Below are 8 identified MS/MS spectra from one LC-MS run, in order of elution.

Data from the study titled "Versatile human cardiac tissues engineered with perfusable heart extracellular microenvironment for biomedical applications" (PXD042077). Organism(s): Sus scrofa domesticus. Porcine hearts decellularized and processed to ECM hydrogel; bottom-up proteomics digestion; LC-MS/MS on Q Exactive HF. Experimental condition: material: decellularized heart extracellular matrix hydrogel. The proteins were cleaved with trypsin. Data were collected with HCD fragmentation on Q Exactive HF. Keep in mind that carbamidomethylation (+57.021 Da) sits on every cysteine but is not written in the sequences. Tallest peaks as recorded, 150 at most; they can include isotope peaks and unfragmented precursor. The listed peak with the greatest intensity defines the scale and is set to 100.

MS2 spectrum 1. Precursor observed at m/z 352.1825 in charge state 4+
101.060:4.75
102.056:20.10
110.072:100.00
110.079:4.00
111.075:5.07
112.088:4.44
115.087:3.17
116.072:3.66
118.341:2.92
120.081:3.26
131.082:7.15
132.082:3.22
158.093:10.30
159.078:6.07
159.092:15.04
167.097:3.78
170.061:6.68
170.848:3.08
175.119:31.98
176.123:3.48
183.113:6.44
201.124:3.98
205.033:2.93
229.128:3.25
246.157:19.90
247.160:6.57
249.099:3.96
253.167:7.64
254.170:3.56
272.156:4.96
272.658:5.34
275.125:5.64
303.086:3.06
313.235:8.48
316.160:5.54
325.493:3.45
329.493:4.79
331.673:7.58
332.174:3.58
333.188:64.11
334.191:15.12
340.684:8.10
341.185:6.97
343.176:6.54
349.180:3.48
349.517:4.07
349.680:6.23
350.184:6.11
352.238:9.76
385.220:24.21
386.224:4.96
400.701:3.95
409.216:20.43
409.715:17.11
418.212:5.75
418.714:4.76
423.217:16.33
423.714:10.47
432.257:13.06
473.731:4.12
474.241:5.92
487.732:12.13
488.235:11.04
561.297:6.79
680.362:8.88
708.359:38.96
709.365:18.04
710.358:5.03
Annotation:
102.056	imm E
110.072	imm H
111.075	imm H 13C
112.088	imm R-NH3
131.082	int SA-CO
158.093	y1-NH3+
159.078	int SA
159.092	imm W
167.097	y3++
175.119	y1+
176.123	y1+ 13C
229.128	y2-NH3+
246.157	y2+
247.160	y2+ 13C
253.167	b2-NH3+
275.125	int HH
316.160	y3-NH3+
325.493	b7+++
333.188	y3+
334.191	y3+ 13C
349.680	y6++
385.220	b3+
386.224	b3+ 13C
418.212	y7++
418.714	y7++ 13C
423.217	b6++
423.714	b6++ 13C
432.257	y4+
487.732	b7++
488.235	b7++ 13C
561.297	y5+
680.362	a5+
708.359	b5+
709.365	b5+ 13C
Interpretation: LRDWHHEVSAR
Confidence: confident, 99%
Chemical formula: C61H92N22O17
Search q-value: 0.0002
Source protein: PDZ and LIM domain 5 (PDLIM5, A0A4X1UEM1)
Protein positions: 298-308
Protein's organism: Sus scrofa

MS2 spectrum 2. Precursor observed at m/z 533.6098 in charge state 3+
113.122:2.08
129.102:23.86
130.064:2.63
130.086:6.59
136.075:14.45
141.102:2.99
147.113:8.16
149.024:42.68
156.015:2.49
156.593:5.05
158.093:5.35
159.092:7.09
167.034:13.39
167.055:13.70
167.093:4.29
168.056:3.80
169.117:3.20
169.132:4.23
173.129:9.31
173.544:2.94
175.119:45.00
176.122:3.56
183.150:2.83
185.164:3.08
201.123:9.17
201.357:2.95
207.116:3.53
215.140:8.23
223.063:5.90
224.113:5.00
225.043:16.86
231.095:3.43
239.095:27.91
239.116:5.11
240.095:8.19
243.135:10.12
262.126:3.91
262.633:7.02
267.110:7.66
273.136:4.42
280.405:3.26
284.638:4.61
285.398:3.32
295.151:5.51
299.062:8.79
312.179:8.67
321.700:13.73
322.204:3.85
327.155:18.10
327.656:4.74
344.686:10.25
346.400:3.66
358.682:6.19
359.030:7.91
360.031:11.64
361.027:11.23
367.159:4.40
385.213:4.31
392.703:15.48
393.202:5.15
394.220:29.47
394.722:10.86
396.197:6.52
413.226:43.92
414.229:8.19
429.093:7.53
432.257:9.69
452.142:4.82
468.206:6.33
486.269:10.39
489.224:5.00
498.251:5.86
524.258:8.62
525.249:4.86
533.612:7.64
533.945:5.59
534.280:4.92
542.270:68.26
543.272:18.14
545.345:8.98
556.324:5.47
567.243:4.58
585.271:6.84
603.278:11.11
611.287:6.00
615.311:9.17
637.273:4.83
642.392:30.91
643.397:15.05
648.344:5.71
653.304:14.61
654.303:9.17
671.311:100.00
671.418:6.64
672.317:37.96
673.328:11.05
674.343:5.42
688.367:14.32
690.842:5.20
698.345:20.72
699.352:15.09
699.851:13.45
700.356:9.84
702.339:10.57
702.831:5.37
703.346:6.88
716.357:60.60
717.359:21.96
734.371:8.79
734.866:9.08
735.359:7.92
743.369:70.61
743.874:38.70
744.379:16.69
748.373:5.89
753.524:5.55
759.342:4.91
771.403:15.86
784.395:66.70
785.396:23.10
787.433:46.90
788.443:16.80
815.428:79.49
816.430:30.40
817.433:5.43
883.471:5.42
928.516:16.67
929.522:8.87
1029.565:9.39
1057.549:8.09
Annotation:
156.593	y2++
158.093	y1-NH3+
173.129	a2+
175.119	y1+
176.122	y1+ 13C
201.123	b2+
207.116	y3++
215.140	int LE-CO
239.116	int TH
243.135	int LE
262.633	y4-H2O++
295.151	y2-NH3+
312.179	y2+
327.155	y5-H2O++
327.656	y5-H2O++ 13C
358.682	b6++
392.703	y6++
393.202	y6++ 13C
396.197	y3-NH3+
413.226	y3+
414.229	y3+ 13C
486.269	b4+
524.258	y4-H2O+
525.249	y4-NH3+
533.612	prec+++
533.945	prec+++ 13C
534.280	prec+++ 13C2
542.270	y4+
543.272	y4+ 13C
615.311	b5+
653.304	y5-H2O+
654.303	y5-H2O+ 13C
671.311	y5+
672.317	y5+ 13C
688.367	a6+
690.842	y11-H2O++
698.345	b6-H2O+
699.352	b6-H2O+ 13C
700.356	b6-H2O+ 13C2
716.357	b6+
717.359	b6+ 13C
734.371	y12-H2O++
734.866	y12-NH3++
743.369	y12++
743.874	y12++ 13C
744.379	y12++ 13C2
784.395	y6+
785.396	y6+ 13C
787.433	a7+
788.443	a7+ 13C
815.428	b7+
816.430	b7+ 13C
817.433	b7+ 13C2
883.471	y7+
928.516	b8+
929.522	b8+ 13C
1029.565	a9+
1057.549	b9+
Interpretation: LSERETVLEETHR
Confidence: confident, 99%
Chemical formula: C66H111N21O25
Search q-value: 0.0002

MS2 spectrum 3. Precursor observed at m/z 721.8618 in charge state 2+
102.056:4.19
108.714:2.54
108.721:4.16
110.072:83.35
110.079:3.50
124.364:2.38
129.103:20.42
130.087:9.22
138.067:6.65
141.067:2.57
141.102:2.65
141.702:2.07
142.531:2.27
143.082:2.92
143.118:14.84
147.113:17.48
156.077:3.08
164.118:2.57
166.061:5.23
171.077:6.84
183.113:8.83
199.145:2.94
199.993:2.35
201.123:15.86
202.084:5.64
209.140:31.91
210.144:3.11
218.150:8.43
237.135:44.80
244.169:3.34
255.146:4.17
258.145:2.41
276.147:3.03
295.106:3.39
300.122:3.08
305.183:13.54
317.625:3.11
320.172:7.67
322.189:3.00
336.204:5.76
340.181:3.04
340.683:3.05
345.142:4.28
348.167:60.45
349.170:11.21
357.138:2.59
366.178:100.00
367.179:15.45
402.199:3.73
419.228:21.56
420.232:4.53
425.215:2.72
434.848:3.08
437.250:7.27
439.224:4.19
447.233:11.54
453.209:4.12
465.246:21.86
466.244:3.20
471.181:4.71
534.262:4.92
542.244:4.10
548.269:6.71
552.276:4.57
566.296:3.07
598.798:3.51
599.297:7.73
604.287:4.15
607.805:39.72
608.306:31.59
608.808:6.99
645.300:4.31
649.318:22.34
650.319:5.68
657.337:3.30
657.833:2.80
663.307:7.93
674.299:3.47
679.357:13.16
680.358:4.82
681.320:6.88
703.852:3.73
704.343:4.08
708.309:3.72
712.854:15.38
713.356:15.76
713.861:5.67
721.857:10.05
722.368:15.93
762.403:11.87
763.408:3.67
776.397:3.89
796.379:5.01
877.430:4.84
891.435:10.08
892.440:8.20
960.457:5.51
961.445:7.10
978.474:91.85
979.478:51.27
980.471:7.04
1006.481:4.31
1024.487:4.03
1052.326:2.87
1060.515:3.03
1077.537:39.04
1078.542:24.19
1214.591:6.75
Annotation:
102.056	a1+
110.072	imm H
129.103	y1-H2O+
130.087	y1-NH3+
147.113	y1+
201.123	a2+
202.084	int NS
209.140	int VH-CO
210.144	int VH-CO 13C
218.150	y2+
237.135	int VH
305.183	y3+
336.204	int VHV
345.142	int TEN
348.167	b3-H2O+
349.170	b3-H2O+ 13C
366.178	b3+
367.179	b3+ 13C
402.199	y4-NH3+
419.228	y4+
420.232	y4+ 13C
437.250	a4+
439.224	b8-H2O++
447.233	b4-H2O+
453.209	int HVSE
465.246	b4+
466.244	b4+ 13C
534.262	b5-H2O+
548.269	y5+
552.276	b5+
598.798	y11-H2O++
599.297	y11-NH3++
604.287	b11-H2O++
607.805	y11++
608.306	y11++ 13C
608.808	y11++ 13C2
649.318	y6+
650.319	y6+ 13C
657.337	y12++
657.833	y12++ 13C
663.307	b6-H2O+
681.320	b6+
712.854	prec-H2O++
713.356	prec-NH3++
713.861	prec-NH3++ 13C
721.857	prec++
762.403	y7+
763.408	y7+ 13C
776.397	b7-H2O+
877.430	b8-H2O+
891.435	y8+
892.440	y8+ 13C
960.457	y9-H2O+
961.445	y9-NH3+
978.474	y9+
979.478	y9+ 13C
1006.481	b9-H2O+
1024.487	b9+
1060.515	y10-NH3+
1077.537	y10+
1078.542	y10+ 13C
1214.591	y11+
Interpretation: EVHVSEITENSAK
Confidence: confident, 99%
Chemical formula: C60H99N17O24
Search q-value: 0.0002

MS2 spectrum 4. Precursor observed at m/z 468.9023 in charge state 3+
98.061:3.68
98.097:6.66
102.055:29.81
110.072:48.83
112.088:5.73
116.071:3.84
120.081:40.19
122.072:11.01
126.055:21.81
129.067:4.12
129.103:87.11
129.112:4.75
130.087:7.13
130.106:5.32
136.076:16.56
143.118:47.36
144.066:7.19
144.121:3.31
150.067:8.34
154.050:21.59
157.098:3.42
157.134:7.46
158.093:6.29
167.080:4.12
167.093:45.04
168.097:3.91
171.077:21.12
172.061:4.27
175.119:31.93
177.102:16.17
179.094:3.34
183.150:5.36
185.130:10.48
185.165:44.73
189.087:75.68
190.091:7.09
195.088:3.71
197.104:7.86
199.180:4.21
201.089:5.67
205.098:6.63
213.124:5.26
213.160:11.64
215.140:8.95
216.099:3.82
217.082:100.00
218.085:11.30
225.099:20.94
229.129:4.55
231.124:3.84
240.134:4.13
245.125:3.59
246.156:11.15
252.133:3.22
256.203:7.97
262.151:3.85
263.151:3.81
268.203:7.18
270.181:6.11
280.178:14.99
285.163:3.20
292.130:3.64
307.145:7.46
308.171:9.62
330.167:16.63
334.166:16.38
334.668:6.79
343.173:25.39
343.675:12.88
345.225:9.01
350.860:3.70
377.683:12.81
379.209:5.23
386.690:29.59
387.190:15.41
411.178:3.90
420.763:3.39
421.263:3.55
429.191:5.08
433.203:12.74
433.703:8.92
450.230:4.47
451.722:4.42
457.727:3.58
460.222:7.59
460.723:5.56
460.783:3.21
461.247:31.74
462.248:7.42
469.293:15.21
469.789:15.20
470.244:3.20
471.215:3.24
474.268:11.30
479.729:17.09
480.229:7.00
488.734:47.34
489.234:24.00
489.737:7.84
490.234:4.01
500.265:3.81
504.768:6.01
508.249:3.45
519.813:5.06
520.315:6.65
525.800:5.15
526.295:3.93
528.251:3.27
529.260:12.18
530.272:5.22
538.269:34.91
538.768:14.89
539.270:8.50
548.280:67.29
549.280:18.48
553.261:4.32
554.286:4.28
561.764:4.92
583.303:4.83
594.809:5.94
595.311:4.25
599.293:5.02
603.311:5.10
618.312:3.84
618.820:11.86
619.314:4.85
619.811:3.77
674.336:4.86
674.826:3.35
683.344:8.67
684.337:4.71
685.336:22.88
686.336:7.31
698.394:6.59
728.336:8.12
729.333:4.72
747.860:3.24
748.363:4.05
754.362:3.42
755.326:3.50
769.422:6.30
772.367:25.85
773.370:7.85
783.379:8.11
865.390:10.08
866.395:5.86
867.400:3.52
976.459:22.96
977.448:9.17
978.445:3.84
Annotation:
102.055	imm E
110.072	imm H
112.088	imm R-NH3
120.081	imm F
129.067	int GA
129.103	int VG-CO
129.112	imm R
130.106	int VG-CO 13C
157.098	int VG
158.093	y1-NH3+
175.119	y1+
177.102	int GF-CO
185.165	int IV-CO
189.087	a2+
190.091	a2+ 13C
197.104	int SH-CO
205.098	int GF
213.160	int IV
216.099	int SGA
217.082	b2+
218.085	b2+ 13C
225.099	int SH
231.124	y5++
245.125	y2-NH3+
262.151	y2+
270.181	int IVG
292.130	int GFS
330.167	b3+
334.166	y7-H2O++
334.668	y7-H2O++ 13C
343.173	y7++
343.675	y7++ 13C
377.683	y8-H2O++
386.690	y8++
387.190	y8++ 13C
429.191	int GFSH
460.222	y9++
460.723	y9++ 13C
461.247	y5+
462.248	y5+ 13C
479.729	y10-H2O++
480.229	y10-H2O++ 13C
488.734	y10++
489.234	y10++ 13C
489.737	y10++ 13C2
490.234	y10++ 13C3
529.260	y11-H2O++
530.272	y6-H2O+
538.269	y11++
538.768	y11++ 13C
539.270	y11++ 13C2
548.280	y6+
549.280	y6+ 13C
594.809	y12++
595.311	y12++ 13C
685.336	y7+
686.336	y7+ 13C
754.362	y8-H2O+
772.367	y8+
773.370	y8+ 13C
976.459	y10+
Interpretation: SEIVGFSHSGAASR
Confidence: confident, 99%
Chemical formula: C59H93N19O21
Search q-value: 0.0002

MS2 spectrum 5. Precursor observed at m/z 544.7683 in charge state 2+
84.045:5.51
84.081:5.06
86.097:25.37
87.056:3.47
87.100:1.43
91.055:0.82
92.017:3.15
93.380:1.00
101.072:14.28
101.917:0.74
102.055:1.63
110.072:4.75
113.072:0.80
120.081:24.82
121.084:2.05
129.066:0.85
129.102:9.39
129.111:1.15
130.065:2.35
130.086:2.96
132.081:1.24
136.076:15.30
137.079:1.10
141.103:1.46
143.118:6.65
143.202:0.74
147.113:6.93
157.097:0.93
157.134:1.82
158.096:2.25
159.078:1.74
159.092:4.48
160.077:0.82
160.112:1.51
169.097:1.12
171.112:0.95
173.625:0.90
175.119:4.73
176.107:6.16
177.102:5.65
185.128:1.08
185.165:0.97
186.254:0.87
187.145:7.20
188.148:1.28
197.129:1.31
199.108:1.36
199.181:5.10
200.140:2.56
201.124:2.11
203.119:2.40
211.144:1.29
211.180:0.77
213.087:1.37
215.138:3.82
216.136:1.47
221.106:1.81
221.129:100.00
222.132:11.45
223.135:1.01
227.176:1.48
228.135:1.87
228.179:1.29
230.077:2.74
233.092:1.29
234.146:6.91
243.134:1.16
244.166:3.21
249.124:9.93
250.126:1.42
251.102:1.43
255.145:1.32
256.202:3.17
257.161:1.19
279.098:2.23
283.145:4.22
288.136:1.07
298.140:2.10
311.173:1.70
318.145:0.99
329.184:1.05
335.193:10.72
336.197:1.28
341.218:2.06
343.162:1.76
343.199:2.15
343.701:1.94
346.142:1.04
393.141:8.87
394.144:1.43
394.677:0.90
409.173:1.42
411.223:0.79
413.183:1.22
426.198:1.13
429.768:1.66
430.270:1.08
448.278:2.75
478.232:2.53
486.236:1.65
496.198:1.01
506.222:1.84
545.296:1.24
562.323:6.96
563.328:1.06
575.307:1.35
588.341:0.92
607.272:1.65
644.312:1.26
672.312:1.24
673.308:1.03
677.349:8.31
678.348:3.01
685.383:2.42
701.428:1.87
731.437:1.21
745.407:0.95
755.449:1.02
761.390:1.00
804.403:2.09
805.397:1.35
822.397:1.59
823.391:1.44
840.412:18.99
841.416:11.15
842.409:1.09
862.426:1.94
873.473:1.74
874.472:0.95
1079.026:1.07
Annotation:
84.081	imm K-NH3
86.097	imm L/I
87.056	imm N
87.100	imm L/I 13C
120.081	imm F
121.084	imm F 13C
129.102	y1-H2O+
130.086	y1-NH3+
136.076	imm Y
137.079	imm Y 13C
147.113	y1+
187.145	int LT-CO
188.148	int LT-CO 13C
197.129	int LT-H2O
200.140	int NL-CO
215.138	int LT
216.136	y2-H2O+
221.129	a2+
222.132	a2+ 13C
223.135	a2+ 13C2
228.135	int NL
230.077	int DN
234.146	y2+
249.124	b2+
250.126	b2+ 13C
251.102	int YD-CO
279.098	int YD
311.173	int NLT-H2O
329.184	int NLT
335.193	y3+
336.197	y3+ 13C
343.162	int DNL
393.141	int YDN
394.144	int YDN 13C
430.270	y4-H2O+
448.278	y4+
506.222	int YDNL
562.323	y5+
563.328	y5+ 13C
677.349	y6+
678.348	y6+ 13C
822.397	y7-H2O+
840.412	y7+
841.416	y7+ 13C
Interpretation: TFYDNLTSK
Confidence: confident, 99%
Chemical formula: C49H73N11O17
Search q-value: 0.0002

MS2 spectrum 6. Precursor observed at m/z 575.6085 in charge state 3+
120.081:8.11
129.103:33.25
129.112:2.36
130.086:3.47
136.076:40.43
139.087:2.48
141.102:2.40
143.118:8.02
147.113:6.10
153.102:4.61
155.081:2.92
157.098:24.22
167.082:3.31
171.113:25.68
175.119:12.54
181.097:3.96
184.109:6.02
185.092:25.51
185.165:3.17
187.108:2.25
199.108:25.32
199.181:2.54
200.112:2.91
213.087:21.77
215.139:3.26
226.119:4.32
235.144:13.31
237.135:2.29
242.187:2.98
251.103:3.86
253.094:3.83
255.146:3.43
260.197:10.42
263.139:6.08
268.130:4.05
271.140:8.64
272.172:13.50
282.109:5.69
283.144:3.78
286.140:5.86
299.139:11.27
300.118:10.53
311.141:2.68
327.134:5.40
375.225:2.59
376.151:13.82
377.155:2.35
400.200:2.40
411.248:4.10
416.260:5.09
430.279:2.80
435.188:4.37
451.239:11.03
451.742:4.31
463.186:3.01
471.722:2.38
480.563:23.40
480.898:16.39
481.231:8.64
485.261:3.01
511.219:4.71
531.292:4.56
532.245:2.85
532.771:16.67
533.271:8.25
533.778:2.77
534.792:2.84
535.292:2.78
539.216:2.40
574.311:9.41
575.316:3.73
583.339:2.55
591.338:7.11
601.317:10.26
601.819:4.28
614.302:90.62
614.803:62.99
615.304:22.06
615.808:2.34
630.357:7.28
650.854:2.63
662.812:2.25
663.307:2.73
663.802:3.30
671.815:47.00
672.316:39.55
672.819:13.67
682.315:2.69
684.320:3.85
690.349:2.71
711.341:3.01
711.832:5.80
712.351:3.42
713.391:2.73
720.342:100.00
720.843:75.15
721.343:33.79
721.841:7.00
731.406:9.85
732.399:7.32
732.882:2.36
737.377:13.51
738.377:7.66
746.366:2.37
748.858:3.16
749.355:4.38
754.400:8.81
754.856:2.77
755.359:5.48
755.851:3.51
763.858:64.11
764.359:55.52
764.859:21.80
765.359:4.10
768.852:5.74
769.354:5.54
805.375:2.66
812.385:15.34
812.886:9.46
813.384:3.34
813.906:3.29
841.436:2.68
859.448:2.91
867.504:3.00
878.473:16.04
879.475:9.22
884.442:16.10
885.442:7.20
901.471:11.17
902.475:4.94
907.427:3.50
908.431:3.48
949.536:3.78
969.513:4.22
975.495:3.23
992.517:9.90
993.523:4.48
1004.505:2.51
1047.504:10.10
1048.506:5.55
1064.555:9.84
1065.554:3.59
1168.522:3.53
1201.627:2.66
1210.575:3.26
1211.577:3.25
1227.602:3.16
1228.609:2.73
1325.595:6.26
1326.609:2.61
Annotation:
120.081	imm F
129.112	imm R
136.076	imm Y
157.098	int PS-CO
167.082	int PS-H2O
171.113	a2+
175.119	y1+
181.097	b2-H2O+
185.092	int PS
199.108	b2+
200.112	b2+ 13C
213.087	int PD
255.146	y2-NH3+
268.130	b3-H2O+
272.172	y2+
282.109	int SPD-H2O
283.144	int YF-CO
286.140	b3+
299.139	int YY-CO
300.118	int SPD
311.141	int YF
327.134	int YY
376.151	int PDY
377.155	int PDY 13C
411.248	y3-NH3+
451.239	y6++
451.742	y6++ 13C
463.186	int SPDY
480.563	y10+++
480.898	y10+++ 13C
481.231	y10+++ 13C2
532.771	y7++
533.271	y7++ 13C
533.778	y7++ 13C2
539.216	int PDYY
591.338	y4+
614.302	y8++
614.803	y8++ 13C
615.304	y8++ 13C2
615.808	y8++ 13C3
662.812	y9-H2O++
663.307	y9-NH3++
663.802	y9-NH3++ 13C
671.815	y9++
672.316	y9++ 13C
672.819	y9++ 13C2
711.341	y10-H2O++
711.832	y10-NH3++
720.342	y10++
720.843	y10++ 13C
721.343	y10++ 13C2
721.841	y10++ 13C3
737.377	y5-NH3+
738.377	y5-NH3+ 13C
754.400	y5+
754.856	y11-H2O++
763.858	y11++
764.359	y11++ 13C
764.859	y11++ 13C2
765.359	y11++ 13C3
812.385	y12++
812.886	y12++ 13C
813.384	y12++ 13C2
884.442	y6-NH3+
885.442	y6-NH3+ 13C
901.471	y6+
902.475	y6+ 13C
1047.504	y7-NH3+
1048.506	y7-NH3+ 13C
1210.575	y8-NH3+
1211.577	y8-NH3+ 13C
1227.602	y8+
1228.609	y8+ 13C
1325.595	y9-NH3+
1326.609	y9-NH3+ 13C
Interpretation: TPSPDYYFYYRPR
Confidence: confident, 99%
Chemical formula: C83H109N19O22
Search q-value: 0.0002

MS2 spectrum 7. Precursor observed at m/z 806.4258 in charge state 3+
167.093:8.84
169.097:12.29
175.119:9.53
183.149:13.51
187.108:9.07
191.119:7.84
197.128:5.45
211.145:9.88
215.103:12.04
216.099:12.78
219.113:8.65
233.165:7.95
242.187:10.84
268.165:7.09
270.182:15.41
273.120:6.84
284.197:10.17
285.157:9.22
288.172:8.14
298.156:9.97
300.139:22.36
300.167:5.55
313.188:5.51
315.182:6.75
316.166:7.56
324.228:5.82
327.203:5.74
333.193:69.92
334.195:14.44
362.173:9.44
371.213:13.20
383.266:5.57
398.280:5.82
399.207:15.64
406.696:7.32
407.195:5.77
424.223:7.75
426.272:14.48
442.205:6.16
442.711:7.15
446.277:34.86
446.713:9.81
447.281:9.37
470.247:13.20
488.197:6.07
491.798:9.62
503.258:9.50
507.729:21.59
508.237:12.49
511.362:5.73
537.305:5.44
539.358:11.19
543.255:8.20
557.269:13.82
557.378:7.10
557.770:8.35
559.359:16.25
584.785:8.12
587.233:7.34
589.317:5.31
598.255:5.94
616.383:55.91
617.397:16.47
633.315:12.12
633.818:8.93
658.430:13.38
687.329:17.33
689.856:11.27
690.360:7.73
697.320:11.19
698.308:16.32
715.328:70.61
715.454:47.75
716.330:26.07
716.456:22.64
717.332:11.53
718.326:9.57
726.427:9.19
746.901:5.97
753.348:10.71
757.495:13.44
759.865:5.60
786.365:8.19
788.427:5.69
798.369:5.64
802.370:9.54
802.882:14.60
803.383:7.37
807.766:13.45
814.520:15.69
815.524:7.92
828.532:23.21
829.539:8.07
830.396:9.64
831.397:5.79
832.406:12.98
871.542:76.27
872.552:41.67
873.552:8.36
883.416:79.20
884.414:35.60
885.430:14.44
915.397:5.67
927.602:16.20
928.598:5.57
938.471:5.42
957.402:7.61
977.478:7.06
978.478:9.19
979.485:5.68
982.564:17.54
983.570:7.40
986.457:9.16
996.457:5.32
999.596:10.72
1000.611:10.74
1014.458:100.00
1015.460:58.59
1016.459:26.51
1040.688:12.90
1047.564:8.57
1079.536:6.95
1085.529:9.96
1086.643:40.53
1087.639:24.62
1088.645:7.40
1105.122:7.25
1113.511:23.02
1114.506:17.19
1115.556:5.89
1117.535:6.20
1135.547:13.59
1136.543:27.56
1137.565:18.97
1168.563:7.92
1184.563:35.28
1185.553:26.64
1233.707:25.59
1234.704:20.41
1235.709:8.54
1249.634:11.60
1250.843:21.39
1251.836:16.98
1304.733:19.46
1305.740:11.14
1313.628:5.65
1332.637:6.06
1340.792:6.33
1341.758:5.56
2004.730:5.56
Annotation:
169.097	int PA
191.119	int AF-CO
197.128	int VP
216.099	int SQ
219.113	int AF
268.165	int VPA
270.182	int VGL
273.120	int SQG
284.197	int GLI
285.157	int QGV
300.139	int PAM
313.188	int GVVG
315.182	y2-H2O+
316.166	y2-NH3+
333.193	y2+
334.195	y2+ 13C
383.266	int VGLI
399.207	int VPAM
406.696	b7++
407.195	b7++ 13C
442.205	b8++
446.277	y3+
447.281	y3+ 13C
470.247	int PAMVA
488.197	b4+
491.798	y9-NH3++
507.729	b9++
557.269	b10++
557.770	b10++ 13C
559.359	y4+
598.255	b5-H2O+
616.383	y5+
687.329	a6+
697.320	b6-H2O+
698.308	b6-NH3+
715.328	b6+
715.454	y6+
716.330	b6+ 13C
716.456	y6+ 13C
717.332	b6+ 13C2
802.370	b15++
814.520	y7+
815.524	y7+ 13C
871.542	y8+
872.552	y8+ 13C
873.552	y8+ 13C2
883.416	b8+
884.414	b8+ 13C
977.478	b19-H2O++
982.564	y9-NH3+
983.570	y9-NH3+ 13C
986.457	a9+
996.457	b9-H2O+
999.596	y9+
1014.458	b9+
1015.460	b9+ 13C
1016.459	b9+ 13C2
1085.529	a10+
1086.643	y10+
1087.639	y10+ 13C
1088.645	y10+ 13C2
1113.511	b10+
1114.506	b10+ 13C
1184.563	b11+
1233.707	y11+
1234.704	y11+ 13C
1235.709	y11+ 13C2
1304.733	y12+
1305.740	y12+ 13C
1313.628	b12-H2O+
Interpretation: KDEDQVPAMVAFSQGVVGLIWK
Confidence: confident, 99%
Chemical formula: C110H173N27O32S
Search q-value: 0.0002

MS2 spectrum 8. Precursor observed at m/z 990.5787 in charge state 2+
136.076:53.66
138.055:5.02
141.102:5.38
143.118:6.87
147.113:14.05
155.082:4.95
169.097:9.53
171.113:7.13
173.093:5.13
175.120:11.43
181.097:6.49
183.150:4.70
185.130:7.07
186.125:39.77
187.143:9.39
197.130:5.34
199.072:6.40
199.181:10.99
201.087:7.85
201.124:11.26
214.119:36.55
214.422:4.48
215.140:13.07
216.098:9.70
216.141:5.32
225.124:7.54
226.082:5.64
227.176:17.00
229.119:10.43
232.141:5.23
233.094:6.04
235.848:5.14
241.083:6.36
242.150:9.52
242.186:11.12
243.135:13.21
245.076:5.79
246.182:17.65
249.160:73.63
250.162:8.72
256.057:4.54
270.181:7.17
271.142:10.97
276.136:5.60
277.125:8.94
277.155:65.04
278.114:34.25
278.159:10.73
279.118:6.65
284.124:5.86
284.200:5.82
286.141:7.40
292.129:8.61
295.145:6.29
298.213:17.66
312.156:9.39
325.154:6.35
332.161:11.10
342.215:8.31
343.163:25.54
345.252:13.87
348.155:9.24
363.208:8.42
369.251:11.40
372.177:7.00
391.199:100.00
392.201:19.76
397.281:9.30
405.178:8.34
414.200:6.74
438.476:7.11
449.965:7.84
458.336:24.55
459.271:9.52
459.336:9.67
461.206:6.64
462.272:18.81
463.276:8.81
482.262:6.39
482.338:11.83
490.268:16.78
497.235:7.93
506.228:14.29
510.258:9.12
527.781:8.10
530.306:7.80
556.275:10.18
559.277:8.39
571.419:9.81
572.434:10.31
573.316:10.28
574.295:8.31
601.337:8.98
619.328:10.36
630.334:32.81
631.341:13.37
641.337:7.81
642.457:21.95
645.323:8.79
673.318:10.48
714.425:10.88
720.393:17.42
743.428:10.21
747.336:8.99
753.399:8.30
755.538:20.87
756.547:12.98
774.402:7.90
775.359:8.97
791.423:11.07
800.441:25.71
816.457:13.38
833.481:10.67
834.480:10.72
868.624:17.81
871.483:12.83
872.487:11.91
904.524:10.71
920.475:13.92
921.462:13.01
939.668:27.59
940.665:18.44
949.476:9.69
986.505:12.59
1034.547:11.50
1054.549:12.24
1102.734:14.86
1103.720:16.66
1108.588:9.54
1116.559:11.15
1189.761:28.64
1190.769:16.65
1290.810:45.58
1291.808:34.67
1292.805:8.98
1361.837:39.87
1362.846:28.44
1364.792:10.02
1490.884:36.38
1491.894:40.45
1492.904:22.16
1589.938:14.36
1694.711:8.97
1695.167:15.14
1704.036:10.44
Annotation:
136.076	imm Y
147.113	y1+
155.082	int AT-H2O
173.093	int AT
185.130	int AL
186.125	int NV-CO
199.181	int LL-CO
201.087	int EA
201.124	int VE-CO
214.119	int NV
227.176	int LL
229.119	int VE
246.182	y2+
249.160	a2+
250.162	a2+ 13C
277.155	b2+
278.114	int YN
278.159	b2+ 13C
279.118	int YN 13C
298.213	int ALL
325.154	int NVE-H2O
343.163	int NVE
345.252	y3+
363.208	a3+
369.251	int ALLA
391.199	b3+
392.201	b3+ 13C
397.281	int ALLV
414.200	int NVEA
458.336	y4+
459.336	y4+ 13C
462.272	a4+
463.276	a4+ 13C
490.268	b4+
506.228	int YNVE
571.419	y5+
642.457	y6+
673.318	b6-NH3+
755.538	y7+
756.547	y7+ 13C
868.624	y8+
939.668	y9+
940.665	y9+ 13C
1102.734	y10+
1189.761	y11+
1190.769	y11+ 13C
1290.810	y12+
1291.808	y12+ 13C
1292.805	y12+ 13C2
1361.837	y13+
1362.846	y13+ 13C
1490.884	y14+
1491.894	y14+ 13C
1492.904	y14+ 13C2
1589.938	y15+
Interpretation: LYNVEATSYALLALLVVK
Confidence: confident, 99%
Chemical formula: C94H154N20O26
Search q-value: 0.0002